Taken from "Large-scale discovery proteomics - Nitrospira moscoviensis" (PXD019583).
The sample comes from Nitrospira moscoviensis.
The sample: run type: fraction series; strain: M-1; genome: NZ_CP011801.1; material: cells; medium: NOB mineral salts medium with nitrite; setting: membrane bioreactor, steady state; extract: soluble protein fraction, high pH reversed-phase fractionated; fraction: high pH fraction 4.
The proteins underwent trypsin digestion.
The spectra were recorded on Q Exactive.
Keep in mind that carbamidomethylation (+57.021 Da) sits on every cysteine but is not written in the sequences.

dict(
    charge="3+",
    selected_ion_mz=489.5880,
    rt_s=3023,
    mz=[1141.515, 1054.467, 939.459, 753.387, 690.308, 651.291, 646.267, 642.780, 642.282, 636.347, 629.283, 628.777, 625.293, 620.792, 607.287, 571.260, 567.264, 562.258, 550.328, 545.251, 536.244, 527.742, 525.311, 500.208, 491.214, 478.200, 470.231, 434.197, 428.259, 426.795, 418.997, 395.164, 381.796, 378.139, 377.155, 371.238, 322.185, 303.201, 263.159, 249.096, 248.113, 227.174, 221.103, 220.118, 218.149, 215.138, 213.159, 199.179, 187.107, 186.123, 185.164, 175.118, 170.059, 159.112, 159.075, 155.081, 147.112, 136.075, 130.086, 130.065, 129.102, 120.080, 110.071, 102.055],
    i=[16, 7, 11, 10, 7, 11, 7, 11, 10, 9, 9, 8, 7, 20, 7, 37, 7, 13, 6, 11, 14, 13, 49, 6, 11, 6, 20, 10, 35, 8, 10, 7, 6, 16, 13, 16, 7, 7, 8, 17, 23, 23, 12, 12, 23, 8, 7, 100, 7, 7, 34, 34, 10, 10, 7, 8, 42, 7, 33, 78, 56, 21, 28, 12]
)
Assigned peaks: y1 at 147.11; y2 at 218.15; y5 at 625.29; y6 at 753.39; y8 at 939.46; y8²⁺ at 470.23; y9 at 1054.47; y9²⁺ at 527.74; y10 at 1141.52; y10²⁺ at 571.26; y11²⁺ at 620.79; b2 at 227.17; y1-H2O at 129.10; y1-NH3 at 130.09; y5-H2O at 607.29; y10-H2O²⁺ at 562.26; a2 at 199.18; immonium E at 102.06; immonium F at 120.08
Top candidate: LLVSDGEKEMFAK [0.99]
Mods: none
Molecular formula: C65H107N15O21S
Calculated monoisotopic mass: 1465.7487 Da
Intensity explained: 43%
Source protein: Aspartyl/glutamyl-tRNA(Asn/Gln) amidotransferase subunit C (gatC, A0A0K2GFV1)
Residues: 17-29
Stretches of unproven order: G6-E7, E9-F11